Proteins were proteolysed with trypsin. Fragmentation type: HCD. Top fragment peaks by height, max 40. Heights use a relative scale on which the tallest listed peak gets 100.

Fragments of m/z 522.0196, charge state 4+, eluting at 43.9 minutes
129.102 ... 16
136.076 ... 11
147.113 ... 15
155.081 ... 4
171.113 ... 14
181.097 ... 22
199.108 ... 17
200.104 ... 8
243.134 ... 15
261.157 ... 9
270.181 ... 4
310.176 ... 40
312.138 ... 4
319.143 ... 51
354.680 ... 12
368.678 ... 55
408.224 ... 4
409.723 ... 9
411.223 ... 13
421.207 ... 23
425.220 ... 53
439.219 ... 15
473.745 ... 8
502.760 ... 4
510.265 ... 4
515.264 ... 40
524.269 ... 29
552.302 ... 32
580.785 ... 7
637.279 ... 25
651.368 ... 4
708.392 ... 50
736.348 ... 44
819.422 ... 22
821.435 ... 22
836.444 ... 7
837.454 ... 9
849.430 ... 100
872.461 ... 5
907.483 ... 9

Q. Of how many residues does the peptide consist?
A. Its length is 18 residues.

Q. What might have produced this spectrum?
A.
* NRHNDVIPTMAQGVIEYK	firm

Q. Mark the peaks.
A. b7 = 849.430; b6++ = 368.678; b7++ = 425.220; b5++ = 319.143; y6 = 708.392; b6 = 736.348; y2 = 310.176; b9-H2O++ = 515.264; y4 = 552.302; b9++ = 524.269; b5 = 637.279; y3-H2O = 421.207; a7 = 821.435; y7-NH3 = 819.422; internal PT-H2O = 181.097; internal PT = 199.108; y1-H2O = 129.102; y3 = 439.219; y1 = 147.113; internal IE = 243.134; internal PT-CO = 171.113; Imm-Y = 136.076; y8 = 907.483; y7-H2O++ = 409.723; b8++ = 473.745; internal AQ = 200.104; y7 = 836.444; b10-H2O++ = 580.785; y5 = 651.368; internal GVI = 270.181

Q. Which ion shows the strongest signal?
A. Peak at m/z 849.430, assigned b7: the first 7 residues (NRHNDVI), charge 1+.